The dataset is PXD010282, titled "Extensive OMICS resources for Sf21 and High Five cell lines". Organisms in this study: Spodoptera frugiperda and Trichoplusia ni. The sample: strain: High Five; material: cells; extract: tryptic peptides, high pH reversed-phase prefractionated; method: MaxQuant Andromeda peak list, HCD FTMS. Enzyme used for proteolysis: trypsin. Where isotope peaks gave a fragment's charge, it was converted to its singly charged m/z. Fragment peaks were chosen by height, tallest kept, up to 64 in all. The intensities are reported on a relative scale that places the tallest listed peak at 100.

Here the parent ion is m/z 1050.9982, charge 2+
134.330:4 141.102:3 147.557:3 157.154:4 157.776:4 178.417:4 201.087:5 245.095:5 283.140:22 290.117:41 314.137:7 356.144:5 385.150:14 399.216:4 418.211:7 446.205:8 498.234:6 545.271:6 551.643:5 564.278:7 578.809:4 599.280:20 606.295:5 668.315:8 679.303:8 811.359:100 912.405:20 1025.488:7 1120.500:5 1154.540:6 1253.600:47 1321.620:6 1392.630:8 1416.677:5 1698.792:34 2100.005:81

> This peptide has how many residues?
Its length is 19 residues.

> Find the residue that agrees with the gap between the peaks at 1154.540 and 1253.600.
The peaks are 99.060 apart, matching valine (V) with residue mass 99.068.

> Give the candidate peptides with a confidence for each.
#1 TGMLPANYVELTPN(+0.98)TLHDN (almost certain, 98%)

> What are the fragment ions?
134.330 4 ?
141.102 3 ?
147.557 3 ?
157.154 4 ?
157.776 4 ?
178.417 4 ?
201.087 5 ?
245.095 5 ?
283.140 22 internal PAN
290.117 41 b3
314.137 7 internal TPN(+0.98)
356.144 5 ?
385.150 14 y3
399.216 4 ?
418.211 7 ?
446.205 8 internal PANY
498.234 6 y4
545.271 6 internal PANYV
551.643 5 ?
564.278 7 internal PN(+0.98)TLH
578.809 4 ?
599.280 20 y5
606.295 5 ?
668.315 8 b7-NH3
679.303 8 internal PN(+0.98)TLHD
811.359 100 y7
912.405 20 y8
1025.488 7 y9
1120.500 5 ?
1154.540 6 y10
1253.600 47 y11
1321.620 6 ?
1392.630 8 ?
1416.677 5 y12
1698.792 34 y15
2100.005 81 ?

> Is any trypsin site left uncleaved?
None were missed.

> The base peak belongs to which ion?
m/z 811.359 is labelled y7, which refers to the last 7 residues (PNTLHDN), charge 1+.

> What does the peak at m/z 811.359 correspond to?
It is y7 at m/z 811.359: the last 7 residues (PNTLHDN), charge 1+.